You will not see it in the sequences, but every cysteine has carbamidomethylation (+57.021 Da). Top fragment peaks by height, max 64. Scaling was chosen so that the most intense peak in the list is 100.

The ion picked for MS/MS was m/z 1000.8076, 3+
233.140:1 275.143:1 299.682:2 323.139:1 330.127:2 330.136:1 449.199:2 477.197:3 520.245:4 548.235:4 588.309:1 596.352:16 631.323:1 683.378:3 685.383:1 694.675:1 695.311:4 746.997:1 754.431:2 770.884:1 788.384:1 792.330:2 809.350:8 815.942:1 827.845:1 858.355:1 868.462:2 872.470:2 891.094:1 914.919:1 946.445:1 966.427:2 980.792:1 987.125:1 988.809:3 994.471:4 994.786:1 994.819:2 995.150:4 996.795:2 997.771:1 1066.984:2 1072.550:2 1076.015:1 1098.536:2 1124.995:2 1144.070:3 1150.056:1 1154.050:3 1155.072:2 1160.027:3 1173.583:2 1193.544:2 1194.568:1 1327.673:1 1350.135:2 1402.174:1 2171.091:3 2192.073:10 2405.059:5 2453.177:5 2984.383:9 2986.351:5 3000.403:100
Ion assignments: b3 (330.127), a4 (449.199), b4 (477.197), b5 (548.235), y6 (596.352), y7 (683.378), b6 (695.311), y8 (754.431), y16-H2O 2+ (770.884), b7-NH3 (792.330), b7 (809.350), y9 (868.462), y26 3+ (891.094), y11 (1072.550), y12 (1173.583), y22 (2192.073), b23 (2405.059), y24 (2453.177), precursor (3000.403)
Ranking:
1. AEEFAFNPSQDLATGNLTGFNASPPVAGR and a sodium ion in place of a proton (+21.982 Da), position not fixed by the fragments (confidence 0.40)
Precursor neutral mass: 2999.401 Da

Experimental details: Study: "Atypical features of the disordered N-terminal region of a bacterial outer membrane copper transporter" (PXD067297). Source species: Caulobacter vibrioides NA1000. Experimental condition: strain: NA1000; medium: PYE. Enzymatic digestion was performed using trypsin. The spectra were recorded on timsTOF Pro.